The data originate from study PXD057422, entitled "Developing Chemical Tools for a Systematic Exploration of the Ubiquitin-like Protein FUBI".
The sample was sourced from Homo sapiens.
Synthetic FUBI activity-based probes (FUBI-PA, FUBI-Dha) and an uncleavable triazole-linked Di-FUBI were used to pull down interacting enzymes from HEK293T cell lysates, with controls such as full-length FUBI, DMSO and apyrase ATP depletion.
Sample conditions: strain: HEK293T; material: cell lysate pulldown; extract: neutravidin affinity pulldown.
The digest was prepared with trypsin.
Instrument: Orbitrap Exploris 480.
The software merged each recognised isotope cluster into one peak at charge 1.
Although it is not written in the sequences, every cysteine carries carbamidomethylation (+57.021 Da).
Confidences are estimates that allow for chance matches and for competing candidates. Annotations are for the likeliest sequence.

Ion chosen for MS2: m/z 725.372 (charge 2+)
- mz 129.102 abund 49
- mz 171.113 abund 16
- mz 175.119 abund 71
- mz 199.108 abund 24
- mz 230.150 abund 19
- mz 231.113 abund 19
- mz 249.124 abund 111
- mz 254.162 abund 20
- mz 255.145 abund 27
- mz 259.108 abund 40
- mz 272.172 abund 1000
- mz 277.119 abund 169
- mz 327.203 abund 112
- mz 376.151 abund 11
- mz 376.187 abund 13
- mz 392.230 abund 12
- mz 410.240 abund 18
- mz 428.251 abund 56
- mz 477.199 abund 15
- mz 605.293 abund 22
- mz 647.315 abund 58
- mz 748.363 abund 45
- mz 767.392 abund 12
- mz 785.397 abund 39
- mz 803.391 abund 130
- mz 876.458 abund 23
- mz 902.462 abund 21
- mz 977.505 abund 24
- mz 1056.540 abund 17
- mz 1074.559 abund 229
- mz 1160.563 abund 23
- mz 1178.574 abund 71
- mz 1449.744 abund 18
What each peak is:
| m/z | ion |
|---|---|
| 175.119 | y1 +R |
| 272.172 | y2 +P |
| 647.315 | y5 +PYD |
| 748.363 | y6 +T |
| 876.458 | y7 +K |
| 977.505 | y8 +T |
| 1074.559 | y9 +P |
| 277.119 | b2 +EF |
| 376.187 | b3 +V |
| 1178.574 | b10 |
| 254.162 | y2-H2O |
| 255.145 | y2-NH3 |
| 1056.540 | y9-H2O |
| 259.108 | b2-H2O |
| 1160.563 | b10-H2O |
| 249.124 | a2 |
| 1449.744 | precursor |
| 171.113 | PT-CO internal |
| 199.108 | PT internal |
| 230.150 | TK internal |
| 327.203 | PTK internal |
| 376.151 | PYD internal |
| 428.251 | PTKT internal |
| 477.199 | TPYD internal |
Sequences that fit:
* EFVPTKTPYDPR	very strong, 99%
Modified residues: none; Elemental formula: C67H100N16O20; Explained intensity: 87%; Backbone bonds with an ion: 8 of 11; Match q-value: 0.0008; Protein: Acetyl-CoA carboxylase 1 (ACACA, Q13085); Position in protein: 1924-1935; Measured neutral mass: 1448.729 Da; Specificity: one end was not made by the enzyme; Order taken from the database: E1-F2, P8-D10